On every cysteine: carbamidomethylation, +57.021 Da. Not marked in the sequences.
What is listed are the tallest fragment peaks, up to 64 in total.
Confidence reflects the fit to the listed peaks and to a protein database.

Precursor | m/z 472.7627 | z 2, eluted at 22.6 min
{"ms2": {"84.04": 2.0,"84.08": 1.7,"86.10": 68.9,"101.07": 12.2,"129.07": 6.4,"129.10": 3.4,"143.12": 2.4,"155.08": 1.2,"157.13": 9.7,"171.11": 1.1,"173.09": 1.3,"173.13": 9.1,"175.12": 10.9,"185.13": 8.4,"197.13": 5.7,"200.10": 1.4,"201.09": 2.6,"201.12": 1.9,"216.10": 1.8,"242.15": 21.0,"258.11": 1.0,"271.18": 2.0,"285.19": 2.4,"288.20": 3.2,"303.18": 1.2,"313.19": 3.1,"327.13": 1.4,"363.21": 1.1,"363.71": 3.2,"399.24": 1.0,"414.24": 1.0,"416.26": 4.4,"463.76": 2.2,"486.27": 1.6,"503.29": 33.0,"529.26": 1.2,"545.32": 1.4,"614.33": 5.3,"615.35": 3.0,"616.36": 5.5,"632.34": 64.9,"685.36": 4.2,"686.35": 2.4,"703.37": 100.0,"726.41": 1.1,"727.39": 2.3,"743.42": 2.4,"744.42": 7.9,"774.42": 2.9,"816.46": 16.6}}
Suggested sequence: GALAESQLR
Match probability: 99%
Mass error: +2.3 ppm
Bonds covered: 7 of 8
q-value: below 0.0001
Source protein: Oxidoreductase, 2OG-Fe(II) oxygenase family protein (TGME49_290920, S8G8I7)
Position in protein: 251-259
Organism: Toxoplasma gondii
Assignments: 703.37 y6 | 86.10 imm. L/I | 632.34 y5 | 503.29 y4 | 242.15 b3 | 816.46 y7 | 101.07 a2 | 175.12 y1 | 157.13 AL-CO internal | 185.13 AL internal | 129.07 b2 | 614.33 y5-H2O | 416.26 y3 | 685.36 y6-H2O | 288.20 y2 | 313.19 b4 | 201.09 AE internal | 686.35 y6-NH3 | 285.19 a4 | 463.76 p-H2O²⁺ | 84.04 imm. E-H2O | 271.18 y2-NH3 | 216.10 SQ internal | 486.27 y4-NH3 | 173.09 AE-CO internal | 529.26 b6 | 399.24 y3-NH3

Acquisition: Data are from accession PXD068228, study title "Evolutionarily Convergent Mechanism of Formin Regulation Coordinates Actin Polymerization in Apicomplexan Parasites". The sample was taken from Toxoplasma gondii ME49. Sample conditions: strain: ME49; extract: in-gel tryptic digest. Proteins were proteolysed with trypsin. Instrument used: Orbitrap Eclipse.